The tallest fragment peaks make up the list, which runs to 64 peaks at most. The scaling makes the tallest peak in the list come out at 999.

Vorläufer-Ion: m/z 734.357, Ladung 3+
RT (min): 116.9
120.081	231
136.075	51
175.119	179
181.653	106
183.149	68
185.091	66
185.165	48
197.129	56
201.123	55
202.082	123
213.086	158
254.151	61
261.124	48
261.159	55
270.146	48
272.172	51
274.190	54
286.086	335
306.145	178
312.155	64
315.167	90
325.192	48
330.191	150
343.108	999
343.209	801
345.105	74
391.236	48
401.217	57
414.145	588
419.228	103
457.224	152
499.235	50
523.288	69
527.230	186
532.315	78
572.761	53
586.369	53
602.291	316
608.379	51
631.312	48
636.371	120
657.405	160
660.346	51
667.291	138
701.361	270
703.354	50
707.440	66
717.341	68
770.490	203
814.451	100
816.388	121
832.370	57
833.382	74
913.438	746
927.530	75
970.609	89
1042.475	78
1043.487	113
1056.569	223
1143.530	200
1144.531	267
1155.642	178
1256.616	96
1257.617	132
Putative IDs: {"C[+39.9949]AAGAISAFLLTEPDVGSDPAR": "more likely than not"}
Observed mass: 2200.049 Da
Peak labels: 120.081 (imm. F), 175.119 (y1), 185.091 (int. PD-CO), 201.123 (int. IS), 213.086 (int. PD), 261.159 (int. FL), 286.086 (b3), 306.145 (int. SAF), 312.155 (int. PDV), 343.108 (b4), 343.209 (y3), 414.145 (b5), 419.228 (int. ISAF), 457.224 (y9++), 499.235 (a6), 527.230 (b6), 602.291 (y6), 667.291 (b8-H2O), 701.361 (y7), 816.388 (y8), 832.370 (b9), 913.438 (y9), 1042.475 (y10), 1143.530 (y11), 1144.531 (y11 13C), 1256.616 (y12), 1257.617 (y12 13C)

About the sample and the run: This sample is of Mycobacterium tuberculosis H37Rv origin. Protease used: trypsin. Measurements were performed with Orbitrap Eclipse as the instrument.